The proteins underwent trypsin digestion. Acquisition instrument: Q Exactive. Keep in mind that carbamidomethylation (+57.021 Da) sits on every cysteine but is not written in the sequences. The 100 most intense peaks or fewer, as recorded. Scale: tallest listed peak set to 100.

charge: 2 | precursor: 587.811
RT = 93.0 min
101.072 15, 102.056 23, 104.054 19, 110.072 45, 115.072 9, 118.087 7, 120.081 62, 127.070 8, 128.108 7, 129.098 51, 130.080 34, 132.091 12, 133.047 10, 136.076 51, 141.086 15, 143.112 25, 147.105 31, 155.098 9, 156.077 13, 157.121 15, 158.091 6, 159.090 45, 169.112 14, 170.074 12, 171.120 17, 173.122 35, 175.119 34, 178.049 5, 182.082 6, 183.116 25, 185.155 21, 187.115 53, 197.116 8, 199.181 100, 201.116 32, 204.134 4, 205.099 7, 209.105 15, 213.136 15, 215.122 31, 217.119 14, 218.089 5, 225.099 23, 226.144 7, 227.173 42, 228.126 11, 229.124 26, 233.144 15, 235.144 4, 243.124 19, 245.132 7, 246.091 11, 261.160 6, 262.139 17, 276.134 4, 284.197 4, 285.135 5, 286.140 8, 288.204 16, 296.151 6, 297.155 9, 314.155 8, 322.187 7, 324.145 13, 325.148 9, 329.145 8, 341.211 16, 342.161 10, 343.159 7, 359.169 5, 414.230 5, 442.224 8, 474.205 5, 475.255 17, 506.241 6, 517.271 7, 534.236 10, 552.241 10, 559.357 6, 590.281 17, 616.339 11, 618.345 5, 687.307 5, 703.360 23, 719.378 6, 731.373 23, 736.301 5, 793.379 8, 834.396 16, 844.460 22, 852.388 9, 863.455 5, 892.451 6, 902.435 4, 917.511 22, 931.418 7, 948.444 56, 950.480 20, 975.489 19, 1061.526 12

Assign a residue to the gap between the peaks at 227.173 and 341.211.
That is a gap of 114.038, so it matches asparagine (N) (residue mass 114.043).

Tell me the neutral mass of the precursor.
Evaluating 2 × (m/z − 1.00728) gives 1173.607 Da.

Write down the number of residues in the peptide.
Residues: 10.

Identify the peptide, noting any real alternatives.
{"LLNMLDNVDK": 0.99}

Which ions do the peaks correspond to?
y2 (262.14), y4 (475.26), y5 (590.28), y6 (703.36), y7 (834.40), y8 (948.44), y9 (1061.53), b2 (227.17), b3 (341.21), y8-NH3 (931.42), a2 (199.18), M immonium (104.05)

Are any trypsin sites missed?
Count: 0.

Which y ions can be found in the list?
y2, y4, y5, y6, y7, y8 and y9.

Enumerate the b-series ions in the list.
b2 and b3.

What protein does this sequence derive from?
Protein LEG1 homolog (LEG1, Q6P5S2), residues 293 to 302.